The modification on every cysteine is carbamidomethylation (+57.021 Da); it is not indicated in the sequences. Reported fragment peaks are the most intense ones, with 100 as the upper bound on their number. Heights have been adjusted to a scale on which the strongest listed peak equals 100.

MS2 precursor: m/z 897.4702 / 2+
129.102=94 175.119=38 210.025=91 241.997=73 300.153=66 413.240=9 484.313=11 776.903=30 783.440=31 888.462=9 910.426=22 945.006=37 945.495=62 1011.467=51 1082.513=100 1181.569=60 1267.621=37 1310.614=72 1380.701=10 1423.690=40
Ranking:
  IEKLEVATGESVTFDR (very likely)
PTMs: none; Formula: C78H128N20O28; Calculated mass: 1792.9207 Da; Matched intensity: 51%; Bond coverage: 7 of 15; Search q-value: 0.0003; Taxon: Pseudomonas putida
Interpreted peaks:
| m/z | ion |
|---|---|
| 175.119 | y1 |
| 910.426 | y8 |
| 1011.467 | y9 |
| 1082.513 | y10 |
| 1181.569 | y11 |
| 1310.614 | y12 |
| 1423.690 | y13 |
| 484.313 | b4 |
| 888.462 | precursor-H2O(2+) |
| 300.153 | int(EVA) |
| 413.240 | int(LEVA) |

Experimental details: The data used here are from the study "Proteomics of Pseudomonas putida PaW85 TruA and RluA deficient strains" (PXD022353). This sample is of Pseudomonas putida KT2440 origin. The protease used was trypsin. Recorded on LTQ Orbitrap XL.